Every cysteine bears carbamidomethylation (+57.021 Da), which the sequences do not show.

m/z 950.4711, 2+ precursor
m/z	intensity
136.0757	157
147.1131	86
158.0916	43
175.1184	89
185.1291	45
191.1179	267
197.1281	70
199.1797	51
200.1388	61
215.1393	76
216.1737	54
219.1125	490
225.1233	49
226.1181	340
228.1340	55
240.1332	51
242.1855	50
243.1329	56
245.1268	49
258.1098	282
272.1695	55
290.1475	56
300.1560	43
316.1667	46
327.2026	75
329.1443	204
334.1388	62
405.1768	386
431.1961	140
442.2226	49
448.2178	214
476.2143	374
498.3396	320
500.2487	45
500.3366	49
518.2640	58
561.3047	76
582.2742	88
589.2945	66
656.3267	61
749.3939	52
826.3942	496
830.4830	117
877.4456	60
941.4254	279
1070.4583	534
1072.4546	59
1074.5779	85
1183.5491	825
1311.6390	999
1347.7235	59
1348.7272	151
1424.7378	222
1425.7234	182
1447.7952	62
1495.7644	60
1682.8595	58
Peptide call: FAADAIKLEDMLREMF (almost certain, 99%)
Precursor mass error: +0.3 ppm | Intensity explained: 70% | Cleavages seen: 10 of 15 | Order not shown by the fragments: F1-A2, M11-L12, R13-F16
Annotated peaks:
185.1291,internal AI
191.1179,a2
215.1393,internal LE-CO
219.1125,b2
225.1233,internal LE-H2O
242.1855,internal IK
243.1329,internal LE
258.1098,internal AAD
290.1475,b3
300.1560,internal DAI
329.1443,internal AADA
405.1768,b4
448.2178,a5
476.2143,b5
561.3047,a6
582.2742,y4
589.2945,b6
656.3267,y10²⁺
826.3942,y6
830.4830,b8
941.4254,y7
1070.4583,y8
1183.5491,y9
1311.6390,y10
1424.7378,y11
1495.7644,y12

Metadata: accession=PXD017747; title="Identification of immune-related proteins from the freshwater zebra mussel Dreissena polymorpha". Organism: Dreissena polymorpha. Protein digestion was performed with trypsin. Acquisition instrument: Q Exactive HF.